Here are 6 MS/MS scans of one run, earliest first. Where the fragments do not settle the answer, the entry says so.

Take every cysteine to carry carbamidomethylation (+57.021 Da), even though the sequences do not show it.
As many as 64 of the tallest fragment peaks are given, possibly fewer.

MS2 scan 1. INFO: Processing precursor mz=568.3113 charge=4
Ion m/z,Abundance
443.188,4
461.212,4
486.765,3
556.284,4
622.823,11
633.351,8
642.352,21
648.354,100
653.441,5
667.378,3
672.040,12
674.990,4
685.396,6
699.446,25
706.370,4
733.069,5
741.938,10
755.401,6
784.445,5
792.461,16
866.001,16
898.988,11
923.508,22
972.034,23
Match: GQAAPDFTLKDQNGKPVS(fo)LKK
Estimated probability: 25%
Other contenders: GQAAPDFTLKDQNGKPVSLK(fo)K (confidence 10%)
Peak labels for the leading candidate:
mz,ion
648.354,y17^3
672.040,y18^3
685.396,y12^2
699.446,y6
741.938,y13^2
792.461,y14^2
866.001,y15^2
923.508,y16^2
972.034,y17^2

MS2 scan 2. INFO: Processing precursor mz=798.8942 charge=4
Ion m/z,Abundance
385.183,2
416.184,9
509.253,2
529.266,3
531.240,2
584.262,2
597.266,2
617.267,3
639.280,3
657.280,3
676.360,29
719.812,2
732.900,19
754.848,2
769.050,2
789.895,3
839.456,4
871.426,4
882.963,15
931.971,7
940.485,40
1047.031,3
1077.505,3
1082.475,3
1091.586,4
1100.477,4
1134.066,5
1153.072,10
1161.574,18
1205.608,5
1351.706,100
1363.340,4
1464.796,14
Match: ATTEQSGPVGGDNVDSNVLPYCSINK(me)AEKK
Estimated probability: 15%
Other contenders: ATTEQSGPVGGDNVDSNVLPYCSINKAEK(me)K (confidence 15%); ATTEQSGPVGGDNVDSNVLPYCSINKAE(me)KK (confidence 5%)
Peak labels for the leading candidate:
mz,ion
531.240,b5
657.280,b7-H2O
676.360,y11^2
732.900,y12^2
839.456,y14^2
871.426,b9
882.963,y15^2
931.971,y16-NH3^2
940.485,y16^2
1047.031,y18^2
1082.475,b12-H2O
1091.586,y9
1100.477,b12
1153.072,y21-NH3^2
1161.574,y21^2
1351.706,y11
1464.796,y12

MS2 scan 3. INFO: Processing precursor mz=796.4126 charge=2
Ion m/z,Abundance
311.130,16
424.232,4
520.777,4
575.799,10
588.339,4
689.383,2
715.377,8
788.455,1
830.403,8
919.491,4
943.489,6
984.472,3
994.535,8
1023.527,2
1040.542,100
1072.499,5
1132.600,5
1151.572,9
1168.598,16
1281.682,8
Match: FYIQPLS(fo)PTEAAAR
Estimated probability: 40%
Peak labels:
mz,ion
520.777,y10^2
575.799,y11-H2O^2
715.377,y7
830.403,y8
943.489,y9
1040.542,y10
1151.572,y11-NH3
1168.598,y11
1281.682,y12

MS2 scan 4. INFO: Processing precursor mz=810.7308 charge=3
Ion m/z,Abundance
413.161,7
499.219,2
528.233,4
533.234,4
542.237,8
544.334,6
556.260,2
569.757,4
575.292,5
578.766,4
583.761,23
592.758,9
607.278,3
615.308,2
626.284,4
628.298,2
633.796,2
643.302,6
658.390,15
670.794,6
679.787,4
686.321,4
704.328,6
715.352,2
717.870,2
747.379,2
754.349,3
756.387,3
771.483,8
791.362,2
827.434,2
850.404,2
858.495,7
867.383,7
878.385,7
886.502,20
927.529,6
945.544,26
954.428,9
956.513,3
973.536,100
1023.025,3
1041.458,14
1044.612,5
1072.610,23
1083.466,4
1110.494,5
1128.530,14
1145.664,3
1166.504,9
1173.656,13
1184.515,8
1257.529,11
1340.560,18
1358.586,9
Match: SSPDAEKYYSETVSS(fo)LNNVLAK
Estimated probability: 30%
Other contenders: SSPDAEKYYSETVS(fo)SLNNVLAK (confidence 5%)
Peak labels for the leading candidate:
mz,ion
658.390,y6
670.794,b12-H2O^2
679.787,b12^2
704.328,int PDAEKY
771.483,y7
850.404,a8
878.385,b8
886.502,y8
956.513,y9-NH3
973.536,y9
1041.458,b9
1072.610,y10
1110.494,b10-H2O
1173.656,y11
1257.529,b11
1340.560,b12-H2O
1358.586,b12

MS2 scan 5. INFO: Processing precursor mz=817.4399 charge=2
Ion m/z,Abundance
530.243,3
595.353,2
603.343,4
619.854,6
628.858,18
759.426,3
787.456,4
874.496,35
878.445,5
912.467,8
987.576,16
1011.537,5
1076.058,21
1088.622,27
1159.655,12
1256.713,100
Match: DYVPATISALEEVVK
Estimated probability: 99%
Peptide ends: one end was not made by the enzyme
Peak labels:
mz,ion
603.343,y5
619.854,y12-H2O^2
628.858,y12^2
787.456,y7
874.496,y8
987.576,y9
1088.622,y10
1159.655,y11
1256.713,y12

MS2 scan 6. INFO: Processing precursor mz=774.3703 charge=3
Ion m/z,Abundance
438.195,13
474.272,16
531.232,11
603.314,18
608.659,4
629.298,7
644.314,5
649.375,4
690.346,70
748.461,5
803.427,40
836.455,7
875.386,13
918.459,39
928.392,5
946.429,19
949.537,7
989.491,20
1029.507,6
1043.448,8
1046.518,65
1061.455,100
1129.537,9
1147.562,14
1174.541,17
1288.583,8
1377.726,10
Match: LLGASFFDADLTGADLSEADLR and an aluminium ion in place of three protons (+23.958 Da), position not fixed by the fragments
Estimated probability: 90%
Peak labels:
mz,ion
474.272,y4
603.314,y5
690.346,y6
803.427,y7
875.386,b8
918.459,y8
946.429,b9
989.491,y9
1043.448,b10-H2O
1046.518,y10
1061.455,b10
1129.537,y11-H2O
1147.562,y11
1174.541,b11

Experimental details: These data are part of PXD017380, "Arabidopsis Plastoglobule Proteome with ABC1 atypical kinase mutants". The sample was prepared from Arabidopsis thaliana. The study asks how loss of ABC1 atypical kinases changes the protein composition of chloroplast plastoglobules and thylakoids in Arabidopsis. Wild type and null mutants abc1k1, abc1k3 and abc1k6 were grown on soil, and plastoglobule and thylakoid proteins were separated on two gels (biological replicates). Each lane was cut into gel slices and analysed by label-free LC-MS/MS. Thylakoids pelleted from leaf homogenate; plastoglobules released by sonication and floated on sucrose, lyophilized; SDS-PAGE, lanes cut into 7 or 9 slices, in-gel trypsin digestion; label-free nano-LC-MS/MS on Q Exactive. Sample details: strain: Col-0; time: 2.5 weeks growth; medium: soil, 16 hour photoperiod. The proteins were cleaved with trypsin. Instrument: Q Exactive.